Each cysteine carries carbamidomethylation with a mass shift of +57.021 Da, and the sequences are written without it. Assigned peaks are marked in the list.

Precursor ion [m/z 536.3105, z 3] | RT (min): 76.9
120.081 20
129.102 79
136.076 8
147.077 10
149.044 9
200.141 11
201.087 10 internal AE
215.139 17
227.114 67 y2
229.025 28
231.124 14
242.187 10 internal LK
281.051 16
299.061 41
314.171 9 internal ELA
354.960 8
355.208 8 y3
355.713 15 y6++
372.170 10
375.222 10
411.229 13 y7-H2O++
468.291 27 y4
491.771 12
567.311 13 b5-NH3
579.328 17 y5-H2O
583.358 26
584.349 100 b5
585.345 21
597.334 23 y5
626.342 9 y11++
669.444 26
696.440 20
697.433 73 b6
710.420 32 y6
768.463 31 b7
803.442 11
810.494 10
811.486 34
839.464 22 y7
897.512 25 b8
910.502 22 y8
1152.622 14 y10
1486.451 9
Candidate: KNLVELAELELKHA
Conf.: 0.98
Elemental formula: C72H123N19O22
Precursor error: +0.4 ppm
Share of listed intensity explained: 55%
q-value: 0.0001
Protein's organism: Homo sapiens

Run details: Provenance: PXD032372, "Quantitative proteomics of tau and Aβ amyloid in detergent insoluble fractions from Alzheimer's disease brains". Source species: Homo sapiens. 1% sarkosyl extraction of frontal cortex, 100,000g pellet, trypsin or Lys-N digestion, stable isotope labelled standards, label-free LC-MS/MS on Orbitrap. Conditions of this sample: material: frontal cortex; clinical group: Alzheimer's disease. Proteins were subjected to digestion with Lys-N. MS/MS on Orbitrap Eclipse, fragmentation by HCD.